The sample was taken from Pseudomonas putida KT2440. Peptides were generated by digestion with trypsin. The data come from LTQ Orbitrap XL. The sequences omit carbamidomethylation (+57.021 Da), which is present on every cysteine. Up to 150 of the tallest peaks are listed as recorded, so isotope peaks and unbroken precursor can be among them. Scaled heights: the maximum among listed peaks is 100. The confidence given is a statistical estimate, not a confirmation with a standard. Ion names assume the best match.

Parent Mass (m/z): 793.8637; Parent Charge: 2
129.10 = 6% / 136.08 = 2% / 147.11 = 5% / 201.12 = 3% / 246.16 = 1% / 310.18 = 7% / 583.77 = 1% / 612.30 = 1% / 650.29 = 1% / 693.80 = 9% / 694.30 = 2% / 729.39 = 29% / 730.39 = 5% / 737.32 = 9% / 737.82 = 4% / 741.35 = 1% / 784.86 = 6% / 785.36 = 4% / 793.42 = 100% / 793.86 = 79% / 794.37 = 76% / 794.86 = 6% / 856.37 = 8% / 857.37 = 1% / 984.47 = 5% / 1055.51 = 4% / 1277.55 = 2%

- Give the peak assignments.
  147.11 y1, 310.18 y2, 612.30 y5, 741.35 y6, 856.37 y7, 984.47 y8, 1055.51 y9, 650.29 y11++, 693.80 y12++, 737.32 y13++, 201.12 b2, 1277.55 b12, 129.10 y1-H2O, 583.77 y10-H2O++, 784.86 precursor-H2O++, 793.86 precursor++, 136.08 Y immonium, 694.30 y12++ 13C, 785.36 precursor-H2O++ 13C, 794.37 precursor++ 13C, 794.86 precursor++ 13C2, 857.37 y7 13C

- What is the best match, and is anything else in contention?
  LSSDEAKDESSQYK (confident, 99%)

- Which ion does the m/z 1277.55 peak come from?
  The ion at m/z 1277.55 is b12, corresponding to the first 12 residues (LSSDEAKDESSQ), charge 1+.

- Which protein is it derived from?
  Transcriptional regulator, MerR family (PP_2472, Q88K21), residues 86 to 99.

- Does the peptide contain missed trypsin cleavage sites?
  The count is 1, after K7.

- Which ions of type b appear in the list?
  b2 and b12.